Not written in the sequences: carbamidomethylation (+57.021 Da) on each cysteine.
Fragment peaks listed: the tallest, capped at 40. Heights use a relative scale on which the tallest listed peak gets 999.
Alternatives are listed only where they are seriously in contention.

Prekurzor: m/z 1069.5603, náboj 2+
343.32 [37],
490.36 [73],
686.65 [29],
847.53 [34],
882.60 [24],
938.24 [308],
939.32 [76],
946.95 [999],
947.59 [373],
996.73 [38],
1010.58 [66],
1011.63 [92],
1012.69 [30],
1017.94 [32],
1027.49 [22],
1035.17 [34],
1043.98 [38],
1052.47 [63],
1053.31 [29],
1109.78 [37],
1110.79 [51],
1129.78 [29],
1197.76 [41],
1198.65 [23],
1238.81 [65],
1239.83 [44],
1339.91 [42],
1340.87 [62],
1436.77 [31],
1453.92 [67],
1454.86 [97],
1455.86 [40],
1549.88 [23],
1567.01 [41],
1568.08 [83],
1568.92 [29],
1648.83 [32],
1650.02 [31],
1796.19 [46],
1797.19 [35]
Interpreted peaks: 946.95: y16++, 1011.63: b9-H2O, 490.36: y4, 1453.92: y12, 1010.58: y8, 1238.81: y10, 1110.79: b10-H2O, 1796.19: b15, 1239.83: y10 M+1, 1339.91: y11, 1567.01: y13, 343.32: y3, 1109.78: y9, 1797.19: b15 M+1, 847.53: y7, 1648.83: b14, 1650.02: b14 M+1, 1436.77: y12-NH3, 882.60: b8-H2O, 1549.88: y13-NH3
Best hit: FVPDILNTEVYDEIFPVK
Estimated confidence: 99%
PTMs: none
Formula: C102H152N20O30
Monoisotopic mass: 2137.0983 Da
Precursor error: +3.6 ppm
Protein match: Cysteine synthase (cysK, P37887)
Location: 228-245
Protein's organism: Bacillus subtilis
Observed mass: 2137.106 Da
Order not shown by the fragments: F1-V2, P3-I5, D12-I14, P16-K18

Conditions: Taxonomy: Bacillus subtilis subsp. subtilis str. 168. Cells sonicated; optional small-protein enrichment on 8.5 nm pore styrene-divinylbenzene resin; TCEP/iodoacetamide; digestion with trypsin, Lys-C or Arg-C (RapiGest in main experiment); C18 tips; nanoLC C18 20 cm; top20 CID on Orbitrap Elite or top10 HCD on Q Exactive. Conditions of this sample: strain: 168 trp+; material: cells (intracellular proteins); extract: Lys-C digest; method: LTQ Orbitrap Elite, CID. Proteins were proteolysed with trypsin. Peptides were fragmented with CID. Expect fragment mass errors of up to 0.5 m/z.